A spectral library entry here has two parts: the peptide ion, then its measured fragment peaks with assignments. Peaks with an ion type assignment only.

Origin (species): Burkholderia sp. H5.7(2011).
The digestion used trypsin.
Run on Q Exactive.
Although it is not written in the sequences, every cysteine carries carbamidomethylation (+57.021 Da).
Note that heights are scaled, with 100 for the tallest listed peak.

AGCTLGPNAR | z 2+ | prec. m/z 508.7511
86.097	41	imm. L/I
101.071	16	a(2)
129.066	14	b(2)
133.043	30	imm. C(cam)
175.119	28	y(1)
246.155	7	y(2)
289.096	6	b(3)
457.251	24	y(4)
497.244	6	y(5)-NH3
514.272	100	y(5)
627.360	49	y(6)
728.403	42	y(7)
Probability correct: 0.99